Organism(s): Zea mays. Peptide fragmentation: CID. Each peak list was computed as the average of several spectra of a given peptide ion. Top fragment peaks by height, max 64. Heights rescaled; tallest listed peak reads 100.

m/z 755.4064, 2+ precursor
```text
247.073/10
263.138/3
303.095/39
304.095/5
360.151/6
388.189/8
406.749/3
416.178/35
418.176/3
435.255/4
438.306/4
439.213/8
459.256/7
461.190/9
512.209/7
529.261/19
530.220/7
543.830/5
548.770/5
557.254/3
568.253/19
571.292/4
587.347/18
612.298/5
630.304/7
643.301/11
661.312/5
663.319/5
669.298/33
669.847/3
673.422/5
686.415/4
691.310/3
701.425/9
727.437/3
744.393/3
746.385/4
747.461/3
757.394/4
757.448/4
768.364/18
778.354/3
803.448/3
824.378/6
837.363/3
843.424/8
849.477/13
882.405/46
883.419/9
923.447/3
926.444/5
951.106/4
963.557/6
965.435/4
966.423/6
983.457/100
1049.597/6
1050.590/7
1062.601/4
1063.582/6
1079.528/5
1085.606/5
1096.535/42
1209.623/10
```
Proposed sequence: DMLTSLYVKPVLM
Confidence in the match: secure
Calculated mass: 1508.7983 Da; Matched intensity: 18%; Cleavages seen: 8 of 12; Order taken from the database: D1-M2, S5-L6, P10-V11, L12-M13
Annotation:
ion	m/z
b2	247.073
y2	263.138
b3	360.151
y4	459.256
b4	461.190
b5-H2O	530.220
y5	587.347
b6-H2O	643.301
b6	661.312
y6	686.415
p-H2O^2+	746.385
b7	824.378
y7	849.477
b8	923.447
y9	1049.597
y9 isotope	1050.590